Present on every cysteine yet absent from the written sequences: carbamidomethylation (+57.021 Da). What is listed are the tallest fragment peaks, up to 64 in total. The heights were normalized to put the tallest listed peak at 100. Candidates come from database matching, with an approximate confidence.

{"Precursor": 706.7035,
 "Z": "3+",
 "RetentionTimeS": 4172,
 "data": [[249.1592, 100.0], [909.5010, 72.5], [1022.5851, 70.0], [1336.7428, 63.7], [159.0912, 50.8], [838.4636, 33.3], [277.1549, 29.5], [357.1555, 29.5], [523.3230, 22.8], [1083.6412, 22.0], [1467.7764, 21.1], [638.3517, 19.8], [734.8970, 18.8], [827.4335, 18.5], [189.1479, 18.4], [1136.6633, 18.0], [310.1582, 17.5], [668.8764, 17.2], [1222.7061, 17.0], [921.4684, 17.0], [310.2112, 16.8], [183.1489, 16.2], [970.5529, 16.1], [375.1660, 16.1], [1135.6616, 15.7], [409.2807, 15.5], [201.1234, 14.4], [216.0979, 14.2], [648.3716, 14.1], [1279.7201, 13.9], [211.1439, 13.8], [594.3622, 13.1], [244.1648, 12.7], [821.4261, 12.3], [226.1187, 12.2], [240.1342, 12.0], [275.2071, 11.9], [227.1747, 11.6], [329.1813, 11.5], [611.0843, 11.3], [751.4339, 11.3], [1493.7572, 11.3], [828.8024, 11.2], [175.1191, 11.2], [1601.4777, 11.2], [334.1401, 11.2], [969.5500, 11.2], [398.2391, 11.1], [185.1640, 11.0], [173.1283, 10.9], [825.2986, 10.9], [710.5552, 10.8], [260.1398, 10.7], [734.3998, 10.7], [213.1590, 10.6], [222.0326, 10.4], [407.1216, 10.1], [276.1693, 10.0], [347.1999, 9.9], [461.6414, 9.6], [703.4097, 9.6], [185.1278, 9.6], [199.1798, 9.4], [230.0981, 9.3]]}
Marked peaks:
ion	m/z
y2	275.2071
y4	523.3230
y5	638.3517
y6	751.4339
y7	838.4636
y8	909.5010
y9	1022.5851
y10	1135.6616
y11	1222.7061
y12	1279.7201
y13	1336.7428
y13++	668.8764
y14	1467.7764
y14++	734.3998
y15++	827.4335
y17++	921.4684
b2	277.1549
a2	249.1592
internal-SI-CO	173.1283
internal-LA	185.1278
internal-IL-CO	199.1798
internal-SI	201.1234
internal-IL	227.1747
internal-FK	276.1693
internal-STW-H2O	357.1555
internal-STW	375.1660
imm. W	159.0912
y14++ M+1	734.8970
y10 M+1	1136.6633
Sequence: LYSTWMGGSILASLDTFKK
Confidence in the match: high, 99%
Competing matches: none
Mods: none
Formula: C98H152N22O28S
Calculated monoisotopic mass: 2117.0867 Da
Precursor error: +0.9 ppm
Explained intensity: 63%
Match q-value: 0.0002
Source protein: Actin-related protein 1 (Arp1, P45889)
Precursor neutral mass: 2117.089 Da
Residues whose order the peaks leave open: L1-Y2, S3-T4, T16-F17

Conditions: This sample is of Drosophila melanogaster origin. Ovaries lysed in SDS, acetone precipitated, urea denatured, reduced, alkylated, trypsin digested; biotinylated peptides enriched on streptavidin beads and eluted with acetonitrile/TFA; label-free LC-MS/MS on Orbitrap Eclipse. Recorded for this sample: material: ovary; extract: streptavidin-enriched biotinylated peptides. Protease used: trypsin. Precursors were fragmented using HCD; instrument: Orbitrap Eclipse.